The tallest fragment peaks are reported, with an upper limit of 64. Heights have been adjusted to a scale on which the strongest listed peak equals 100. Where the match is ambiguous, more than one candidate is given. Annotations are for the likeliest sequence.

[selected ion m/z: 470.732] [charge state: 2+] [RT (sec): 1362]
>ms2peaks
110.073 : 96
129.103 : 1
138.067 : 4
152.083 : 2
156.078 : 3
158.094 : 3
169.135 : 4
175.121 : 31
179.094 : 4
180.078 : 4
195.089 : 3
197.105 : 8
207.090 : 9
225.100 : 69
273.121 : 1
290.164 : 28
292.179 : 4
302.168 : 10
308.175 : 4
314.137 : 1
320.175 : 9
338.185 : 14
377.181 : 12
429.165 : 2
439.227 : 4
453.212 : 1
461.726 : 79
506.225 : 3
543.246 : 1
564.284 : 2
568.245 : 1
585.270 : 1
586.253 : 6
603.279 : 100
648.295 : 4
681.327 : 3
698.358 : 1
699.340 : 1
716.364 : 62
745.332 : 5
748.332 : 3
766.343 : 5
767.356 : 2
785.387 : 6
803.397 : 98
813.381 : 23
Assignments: 175.121 [y1] | 377.181 [y3] | 506.225 [y4] | 603.279 [y5] | 716.364 [y6] | 803.397 [y7] | 225.100 [b2] | 338.185 [b3] | 564.284 [b5] | 766.343 [b7] | 158.094 [y1-NH3] | 273.121 [y2-NH3] | 585.270 [y5-H2O] | 586.253 [y5-NH3] | 698.358 [y6-H2O] | 699.340 [y6-NH3] | 785.387 [y7-H2O] | 207.090 [b2-H2O] | 320.175 [b3-H2O] | 748.332 [b7-H2O] | 197.105 [a2] | 461.726 [p-H2O²⁺] | 314.137 [internal PES] | 429.165 [internal PESD] | 110.073 [Imm-H]
Match: HSLPESDR [99%]
Mods: none | Formula: C38H61N13O15 | Explained intensity: 84% | Bond coverage: 6 of 7 | Protein's organism: Homo sapiens | Precursor neutral mass: 939.449 Da | Order taken from the database: S6-D7

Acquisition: Organism: Homo sapiens. The peptide ions were fragmented by HCD.